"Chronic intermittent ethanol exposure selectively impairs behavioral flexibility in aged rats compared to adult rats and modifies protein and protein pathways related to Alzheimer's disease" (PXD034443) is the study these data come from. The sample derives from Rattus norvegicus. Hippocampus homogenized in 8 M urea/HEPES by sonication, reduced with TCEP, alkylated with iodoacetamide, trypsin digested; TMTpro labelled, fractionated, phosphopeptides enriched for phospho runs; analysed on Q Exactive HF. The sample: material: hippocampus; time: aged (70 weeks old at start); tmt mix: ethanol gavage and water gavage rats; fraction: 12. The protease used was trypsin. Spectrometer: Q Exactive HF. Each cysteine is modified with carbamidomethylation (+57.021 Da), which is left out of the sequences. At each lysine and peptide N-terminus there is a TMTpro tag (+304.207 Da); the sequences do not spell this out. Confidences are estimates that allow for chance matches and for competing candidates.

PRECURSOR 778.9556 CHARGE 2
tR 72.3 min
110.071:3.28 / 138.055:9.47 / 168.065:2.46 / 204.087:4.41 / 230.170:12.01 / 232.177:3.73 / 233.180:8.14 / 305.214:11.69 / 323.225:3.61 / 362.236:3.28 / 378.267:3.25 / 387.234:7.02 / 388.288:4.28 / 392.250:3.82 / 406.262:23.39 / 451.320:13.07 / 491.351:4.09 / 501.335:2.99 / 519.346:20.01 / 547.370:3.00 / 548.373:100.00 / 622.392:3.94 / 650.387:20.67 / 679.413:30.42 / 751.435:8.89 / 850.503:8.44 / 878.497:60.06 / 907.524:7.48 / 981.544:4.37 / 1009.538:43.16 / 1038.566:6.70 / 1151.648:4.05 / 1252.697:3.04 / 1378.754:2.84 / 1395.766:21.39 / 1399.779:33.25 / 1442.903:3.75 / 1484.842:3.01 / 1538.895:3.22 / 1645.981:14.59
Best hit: TLMEVMPK
ID confidence: almost certain
Modified residues: only the fixed ones; Chemical formula: C57[13C]14H123N11[15N]4O18S2; Precursor mass error: +0.2 ppm; Intensity explained: 69%; Bonds covered: 6 of 7; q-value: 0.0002; Stretches of unproven order: E4-V5
Annotation:
305.214,cleaved tag
378.267,a1
406.262,b1
451.320,y1
491.351,a2
501.335,b2-H2O
519.346,b2
548.373,y2
622.392,a3
650.387,b3
679.413,y3
850.503,a5
878.497,b5
907.524,y5
981.544,a6
1009.538,b6
1038.566,y6
1151.648,y7